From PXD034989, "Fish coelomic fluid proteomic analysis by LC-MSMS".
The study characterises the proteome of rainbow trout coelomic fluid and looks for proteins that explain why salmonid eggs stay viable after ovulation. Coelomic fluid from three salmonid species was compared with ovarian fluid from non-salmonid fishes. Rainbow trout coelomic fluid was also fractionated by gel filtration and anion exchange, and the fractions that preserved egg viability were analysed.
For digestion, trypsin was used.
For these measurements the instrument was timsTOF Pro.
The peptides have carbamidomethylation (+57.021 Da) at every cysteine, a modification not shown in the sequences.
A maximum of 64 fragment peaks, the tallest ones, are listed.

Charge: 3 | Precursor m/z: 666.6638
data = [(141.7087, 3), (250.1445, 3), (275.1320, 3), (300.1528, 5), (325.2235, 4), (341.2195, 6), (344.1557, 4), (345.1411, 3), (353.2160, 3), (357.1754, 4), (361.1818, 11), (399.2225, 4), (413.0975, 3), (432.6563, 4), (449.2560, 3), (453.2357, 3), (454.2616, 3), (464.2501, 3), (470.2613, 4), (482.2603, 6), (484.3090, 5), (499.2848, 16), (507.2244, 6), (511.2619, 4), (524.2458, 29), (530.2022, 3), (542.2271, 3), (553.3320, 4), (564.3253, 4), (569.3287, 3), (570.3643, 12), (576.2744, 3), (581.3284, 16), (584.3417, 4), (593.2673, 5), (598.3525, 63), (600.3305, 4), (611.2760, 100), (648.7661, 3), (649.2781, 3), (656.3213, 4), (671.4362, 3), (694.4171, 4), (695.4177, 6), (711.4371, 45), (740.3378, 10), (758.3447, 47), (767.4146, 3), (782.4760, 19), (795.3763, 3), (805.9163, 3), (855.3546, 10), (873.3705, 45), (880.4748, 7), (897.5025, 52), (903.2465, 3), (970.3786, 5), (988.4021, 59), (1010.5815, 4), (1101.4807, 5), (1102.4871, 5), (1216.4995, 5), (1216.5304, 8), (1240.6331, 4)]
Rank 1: KLEQVLADLDDFSYGER
Estimated confidence: 99%
Could also be: none
PTMs: none | Theoretical neutral mass: 1996.9742 Da | Share of listed intensity explained: 84% | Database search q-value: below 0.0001 | Observed mass: 1996.970 Da
Identified fragments:
  611.28 y5
  598.35 b5
  988.40 y8
  897.50 b8
  758.34 y6
  711.44 b6
  873.37 y7
  524.25 y4
  782.48 b7
  499.28 b4
  581.33 b5-NH3
  361.18 y3
  740.34 y6-H2O
  855.35 y7-H2O
  880.47 b8-NH3
  507.22 y4-NH3
  341.22 int QVL
  482.26 b4-NH3
  1102.49 y9 iso1
  1101.48 y9
  300.15 int LAD
  970.38 y8-H2O
  1216.50 y10
  593.27 y5-H2O
  399.22 int VLAD
  1010.58 b9
  357.18 int EQV
  694.42 b6-NH3
  470.26 int LEQV
  1240.63 b11
  344.16 y3-NH3
  353.22 b3-H2O
  449.26 b8++
  250.14 b4++